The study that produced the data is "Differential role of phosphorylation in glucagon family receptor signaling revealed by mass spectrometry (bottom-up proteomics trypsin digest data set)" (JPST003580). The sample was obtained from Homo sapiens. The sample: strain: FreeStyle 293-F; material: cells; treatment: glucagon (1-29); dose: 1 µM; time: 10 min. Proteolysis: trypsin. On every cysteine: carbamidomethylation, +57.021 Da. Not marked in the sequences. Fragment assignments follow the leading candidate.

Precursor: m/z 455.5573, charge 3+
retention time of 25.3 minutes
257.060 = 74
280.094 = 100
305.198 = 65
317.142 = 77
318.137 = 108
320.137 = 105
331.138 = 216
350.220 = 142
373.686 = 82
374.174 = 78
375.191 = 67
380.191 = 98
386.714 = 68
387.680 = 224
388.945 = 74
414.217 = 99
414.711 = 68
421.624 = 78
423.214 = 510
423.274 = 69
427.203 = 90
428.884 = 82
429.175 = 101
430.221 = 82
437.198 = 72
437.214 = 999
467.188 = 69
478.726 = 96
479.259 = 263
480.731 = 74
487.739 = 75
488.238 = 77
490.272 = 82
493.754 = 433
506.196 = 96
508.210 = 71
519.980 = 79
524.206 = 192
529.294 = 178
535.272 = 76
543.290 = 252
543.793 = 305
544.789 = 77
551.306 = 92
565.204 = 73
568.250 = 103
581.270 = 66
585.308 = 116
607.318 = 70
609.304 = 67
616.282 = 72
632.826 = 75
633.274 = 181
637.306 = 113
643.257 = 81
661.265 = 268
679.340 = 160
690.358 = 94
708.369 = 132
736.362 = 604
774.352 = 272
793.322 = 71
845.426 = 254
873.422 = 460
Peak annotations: y2 = 280.094; b3 = 350.220; internal LHE = 380.191; b8++ = 437.214; internal HEAE = 467.188; b4 = 479.259; b9++ = 493.754; b10++ = 543.290; b10++ 13C = 543.793; b6 = 679.340; a7 = 708.369; b7 = 736.362; a8 = 845.426; b8 = 873.422
Candidate: VLHEAEGHIVTC
ID confidence: 0.99
Alternative assignments: nothing close
Modifications: only the fixed ones; Elemental formula: C58H93N17O19S; Theoretical neutral mass: 1363.6554 Da; Error: -3.9 ppm; Share of listed intensity explained: 44%; Bonds covered: 7 of 11; Protein match: Small nuclear ribonucleoprotein Sm D3 (SNRPD3, P62318); Protein's organism: Homo sapiens; Cleavage: one end was not made by the enzyme